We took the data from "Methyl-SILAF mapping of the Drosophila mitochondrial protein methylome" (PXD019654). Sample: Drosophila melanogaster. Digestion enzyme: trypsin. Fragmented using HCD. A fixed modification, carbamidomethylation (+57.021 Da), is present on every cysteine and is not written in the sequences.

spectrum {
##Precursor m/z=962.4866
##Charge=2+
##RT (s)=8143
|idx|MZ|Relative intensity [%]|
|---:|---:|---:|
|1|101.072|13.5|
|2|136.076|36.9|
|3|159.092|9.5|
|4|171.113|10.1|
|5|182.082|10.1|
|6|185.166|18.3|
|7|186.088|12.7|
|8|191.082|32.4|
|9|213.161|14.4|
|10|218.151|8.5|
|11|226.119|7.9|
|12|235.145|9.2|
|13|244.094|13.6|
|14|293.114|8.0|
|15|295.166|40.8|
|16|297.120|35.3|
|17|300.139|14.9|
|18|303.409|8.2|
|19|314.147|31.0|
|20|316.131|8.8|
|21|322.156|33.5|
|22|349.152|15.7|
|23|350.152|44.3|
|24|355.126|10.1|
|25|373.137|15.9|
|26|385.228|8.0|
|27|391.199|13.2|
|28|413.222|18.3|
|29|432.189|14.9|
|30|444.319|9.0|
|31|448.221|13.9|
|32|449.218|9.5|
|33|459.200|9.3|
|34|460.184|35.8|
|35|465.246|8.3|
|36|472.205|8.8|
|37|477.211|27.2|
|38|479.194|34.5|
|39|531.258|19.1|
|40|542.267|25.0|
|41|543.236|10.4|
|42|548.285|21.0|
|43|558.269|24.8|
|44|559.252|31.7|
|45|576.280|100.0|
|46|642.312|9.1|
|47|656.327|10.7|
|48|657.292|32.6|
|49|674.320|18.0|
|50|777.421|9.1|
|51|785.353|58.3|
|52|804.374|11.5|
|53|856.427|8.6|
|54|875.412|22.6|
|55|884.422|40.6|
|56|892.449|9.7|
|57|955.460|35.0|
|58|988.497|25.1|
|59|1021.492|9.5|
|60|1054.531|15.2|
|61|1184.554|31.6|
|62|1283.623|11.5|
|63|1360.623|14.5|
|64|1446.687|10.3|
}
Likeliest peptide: QGQYVPMAIEDQVAVIY
How sure: 99%
Elemental formula: C87H134N20O27S; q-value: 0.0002; Organism: Drosophila melanogaster; Neutral mass: 1922.959 Da; Order not fixed by the main ion series: Q1-G2, P6-M7, E10-Q12, V13-V15
Labelled peaks: 576.28: b5 | 295.17: y2 | 136.08: Y immonium | 460.18: b4-NH3 | 297.12: b3-NH3 | 657.29: int. PMAIED | 559.25: b5-NH3 | 314.15: b3 | 477.21: b4 | 988.50: b9 | 542.27: int. PMAIE | 558.27: b5-H2O | 875.41: b8 | 548.29: a5 | 413.22: int. PMAI | 373.14: int. EDQ | 349.15: int. GQY | 300.14: int. PMA | 1360.62: b12 | 448.22: int. GQYV | 101.07: a1 | 391.20: int. QYV | 186.09: b2 | 804.37: b7 | 355.13: int. EDQ-H2O | 182.08: y1 | 449.22: a4 | 459.20: b4-H2O | 472.21: int. EDQV